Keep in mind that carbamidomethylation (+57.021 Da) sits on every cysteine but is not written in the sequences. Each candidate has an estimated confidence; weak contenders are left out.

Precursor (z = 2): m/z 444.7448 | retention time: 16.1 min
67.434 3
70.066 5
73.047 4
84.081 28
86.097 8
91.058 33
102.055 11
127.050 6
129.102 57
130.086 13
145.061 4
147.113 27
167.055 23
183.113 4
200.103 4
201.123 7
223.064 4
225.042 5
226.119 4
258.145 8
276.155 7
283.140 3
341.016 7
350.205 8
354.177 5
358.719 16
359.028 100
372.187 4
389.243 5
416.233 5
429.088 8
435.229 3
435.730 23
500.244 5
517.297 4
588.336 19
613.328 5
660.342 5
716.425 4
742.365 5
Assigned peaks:
y1+ 147.11
y2+ 276.16
y3+ 389.24
y4+ 517.30
y5+ 588.34
y6+ 716.43
y6++ 358.72
y7++ 416.23
b4+ 372.19
b5+ 500.24
b6+ 613.33
b7+ 742.37
y1-H2O+ 129.10
y1-NH3+ 130.09
y2-H2O+ 258.15
y6-NH3++ 350.21
b3-H2O+ 283.14
b4-H2O+ 354.18
a2+ 145.06
parent-H2O++ 435.73
immonium K-NH3 84.08
immonium L/I 86.10
immonium E 102.06
Proposed peptide: GDKAQIEK
Conf.: 99%
Molecular formula: C37H65N11O14 | Calculated mass: 887.4712 Da | Mass error: +4.3 ppm | Matched intensity: 55% | Bonds covered: 7 of 7 | Source protein: 60 kDa heat shock protein, mitochondrial (HSPD1, P10809) | Protein positions: 362-369 | Order not shown by the fragments: none

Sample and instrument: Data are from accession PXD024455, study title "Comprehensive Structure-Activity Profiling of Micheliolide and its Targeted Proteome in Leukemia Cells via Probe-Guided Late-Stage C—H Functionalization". In terms of species, the sample is from Homo sapiens. Experimental condition: strain: M9-ENL1; material: cell lysate; extract: neutravidin pull-down with biotinylated micheliolide probe. Enzyme used for proteolysis: trypsin. Peptides were fragmented with HCD and the spectra were recorded on Q Exactive Plus.